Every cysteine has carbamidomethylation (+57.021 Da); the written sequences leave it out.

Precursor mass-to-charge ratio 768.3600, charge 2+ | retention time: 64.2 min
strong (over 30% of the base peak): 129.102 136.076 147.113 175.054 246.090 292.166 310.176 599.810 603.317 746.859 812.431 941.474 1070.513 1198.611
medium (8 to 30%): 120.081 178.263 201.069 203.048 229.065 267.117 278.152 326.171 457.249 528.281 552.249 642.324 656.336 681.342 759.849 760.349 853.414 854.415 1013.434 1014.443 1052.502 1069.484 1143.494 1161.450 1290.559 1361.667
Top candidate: (+43.01)-MYKEEGLNAFYK - highly likely
Precursor mass error: -4.7 ppm
Explained intensity: 64%
Backbone bonds with an ion: 10 of 11
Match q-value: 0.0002
Organism: Mus musculus
Precursor neutral mass: 1534.705 Da
Annotation:
y1: 147.11
y2: 310.18
y3: 457.25
y4: 528.28
y5: 642.32
y7: 812.43
y8: 941.47
y9: 1070.51
y10: 1198.61
y10++: 599.81
y11: 1361.67
y11++: 681.34
b1: 175.05
y1-H2O: 129.10
y2-H2O: 292.17
y9-H2O: 1052.50
p-NH3++: 759.85
imm(F): 120.08
imm(Y): 136.08
p-NH3++ M+1: 760.35

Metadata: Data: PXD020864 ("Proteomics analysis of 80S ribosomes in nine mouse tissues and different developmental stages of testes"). Taxon: Mus musculus. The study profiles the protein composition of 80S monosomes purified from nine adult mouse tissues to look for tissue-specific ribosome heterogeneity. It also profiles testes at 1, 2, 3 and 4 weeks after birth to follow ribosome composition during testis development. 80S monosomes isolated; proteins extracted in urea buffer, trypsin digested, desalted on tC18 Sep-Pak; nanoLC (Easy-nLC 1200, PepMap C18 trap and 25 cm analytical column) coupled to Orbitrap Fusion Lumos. Experimental condition: material: kidney; time: adult; extract: 80S ribosome (monosome) proteins. The protease used was trypsin. Fragmentation was carried out by HCD, with Orbitrap Fusion Lumos as the instrument.